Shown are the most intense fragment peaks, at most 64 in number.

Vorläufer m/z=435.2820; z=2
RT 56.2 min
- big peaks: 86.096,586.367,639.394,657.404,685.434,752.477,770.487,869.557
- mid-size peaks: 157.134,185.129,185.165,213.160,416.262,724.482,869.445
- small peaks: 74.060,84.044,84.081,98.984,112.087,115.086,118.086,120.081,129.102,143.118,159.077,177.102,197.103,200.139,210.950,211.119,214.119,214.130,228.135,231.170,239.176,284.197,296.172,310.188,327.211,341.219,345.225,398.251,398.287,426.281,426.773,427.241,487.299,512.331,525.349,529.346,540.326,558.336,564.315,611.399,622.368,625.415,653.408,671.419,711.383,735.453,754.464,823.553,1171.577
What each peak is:
- y1 +V, 118.086
- y3 +RA, 345.225
- y4 +A, 416.262
- y5 +I, 529.346
- y6 +G, 586.367
- y7 +V, 685.434
- b2 +AL, 185.129
- b3 +V, 284.197
- b4 +G, 341.219
- b8, 752.477
- y3-H2O, 327.211
- y4-H2O, 398.251
- b8-NH3, 735.453
- a2, 157.134
- a8, 724.482
- parent-H2O(2+), 426.281
- parent-NH3(2+), 426.773
- parent, 869.557
- imm(L/I), 86.096
- imm(R-NH3), 112.087
Rank 1: ALVGIARAV
Posterior probability: 99%
Competing matches: -
Mods: none
Molecular formula: C39H72N12O10
Monoisotopic mass: 868.5494 Da
Error: +0.0 ppm
Cleavages seen: 6 of 8
Protein match: Transmembrane protein adipocyte-associated 1 (TPRA1, Q86W33)
Residues: 91-99
Neutral mass: 868.549 Da
Order taken from the database: A1-L2, R7-A8

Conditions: This one is from Homo sapiens. Sample details: run type: fraction series; strain: SK-N-MC expressing HLA-A*02:01; material: cells; health: Ewing sarcoma; treatment: untreated; extract: HLA class I peptides (bb7.2 immunoprecipitation); fraction: 10. Note that the peptides were measured with no protease digestion. MS used: Orbitrap Fusion.